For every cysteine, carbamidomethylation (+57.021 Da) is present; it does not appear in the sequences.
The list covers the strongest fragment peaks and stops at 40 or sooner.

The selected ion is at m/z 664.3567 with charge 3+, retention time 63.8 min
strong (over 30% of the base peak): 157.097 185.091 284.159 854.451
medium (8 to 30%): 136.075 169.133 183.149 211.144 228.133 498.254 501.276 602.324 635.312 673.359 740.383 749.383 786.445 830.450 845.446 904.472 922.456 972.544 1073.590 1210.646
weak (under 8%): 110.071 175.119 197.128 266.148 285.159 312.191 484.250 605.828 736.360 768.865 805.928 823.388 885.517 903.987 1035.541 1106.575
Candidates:
1. SPVPITADHTSVLATPQTR (confidence 99%)
Molecular formula: C86H143N25O29 | Precursor mass error: -0.0 ppm | Cleavages seen: 13 of 18 | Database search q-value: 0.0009 | Precursor neutral mass: 1990.048 Da | Peptide ends: one end was not made by the enzyme | Order taken from the database: S1-P2, T6-D8, P16-T18
Annotated peaks:
| m/z | ion |
|---|---|
| 175.119 | y1 |
| 501.276 | y4 |
| 602.324 | y5 |
| 673.359 | y6 |
| 786.445 | y7 |
| 885.517 | y8 |
| 972.544 | y9 |
| 1073.590 | y10 |
| 1210.646 | y11 |
| 605.828 | y11++ |
| 749.383 | y14++ |
| 805.928 | y15++ |
| 854.451 | y16++ |
| 903.987 | y17++ |
| 185.091 | b2 |
| 284.159 | b3 |
| 484.250 | y4-NH3 |
| 740.383 | y14-H2O++ |
| 845.446 | y16-H2O++ |
| 266.148 | b3-H2O |
| 157.097 | a2 |
| 169.133 | internal-PV-CO |
| 183.149 | internal-PI-CO |
| 197.128 | internal-PV |
| 211.144 | internal-PI |
| 312.191 | internal-PIT |
| 498.254 | internal-PITAD |
| 635.312 | internal-PITADH |
| 110.071 | Imm-H |

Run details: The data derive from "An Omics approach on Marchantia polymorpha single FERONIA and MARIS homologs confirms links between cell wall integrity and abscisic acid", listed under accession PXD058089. Organism of origin: Marchantia polymorpha. Experimental condition: run type: fraction series; material: thallus with rhizoids; pooled conditions: Tak-1, Tak-2, Mpfer-1, Mpmri-1; extract: strong cation exchange fractionation; fraction: SCX fraction 7. Digest: trypsin. Acquired on Q Exactive Plus with HCD.